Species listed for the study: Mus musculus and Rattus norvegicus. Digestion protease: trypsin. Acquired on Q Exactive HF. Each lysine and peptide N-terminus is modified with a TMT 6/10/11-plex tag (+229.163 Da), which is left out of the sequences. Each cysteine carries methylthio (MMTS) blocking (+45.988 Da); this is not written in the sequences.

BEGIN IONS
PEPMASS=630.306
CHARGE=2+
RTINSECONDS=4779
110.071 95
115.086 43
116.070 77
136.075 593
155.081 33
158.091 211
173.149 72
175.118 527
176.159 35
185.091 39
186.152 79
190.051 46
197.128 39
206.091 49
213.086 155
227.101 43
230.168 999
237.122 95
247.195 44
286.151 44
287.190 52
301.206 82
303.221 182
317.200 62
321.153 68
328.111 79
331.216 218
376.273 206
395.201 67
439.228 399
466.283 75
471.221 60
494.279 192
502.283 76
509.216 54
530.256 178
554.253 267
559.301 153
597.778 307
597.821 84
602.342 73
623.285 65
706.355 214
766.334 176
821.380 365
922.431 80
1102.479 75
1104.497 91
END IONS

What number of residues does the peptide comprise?
8 amino acid residues.

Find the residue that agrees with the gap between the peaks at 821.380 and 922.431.
With a residue mass of 101.048, threonine (T) matches the gap of 101.051.

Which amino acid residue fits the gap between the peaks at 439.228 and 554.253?
They sit 115.025 apart, and that matches aspartate (D) (residue mass 115.027).

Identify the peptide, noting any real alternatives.
TYPDDTYR
Probability correct: 0.99

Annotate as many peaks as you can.
mz,ion
175.118,y_1
439.228,y_3
554.253,y_4
766.334,y_6
331.216,b_1
494.279,b_2
706.355,b_4
821.380,b_5
922.431,b_6
158.091,y_1-17
321.153,y_2-17
303.221,a_1
466.283,a_2
185.091,internal-PD-28
213.086,internal-PD
328.111,internal-PDD
136.075,imm Y
230.168,intact tag

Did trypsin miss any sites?
None.

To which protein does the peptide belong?
Nuclear receptor subfamily 2 group C member 1 (Nr2c1, Q505F1, Mus musculus), residues 526 to 533; it is shared, with other genes numbering 1.

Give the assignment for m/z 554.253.
The ion y_4 gives the peak at m/z 554.253; it corresponds to the last 4 residues (DTYR), charge 1+.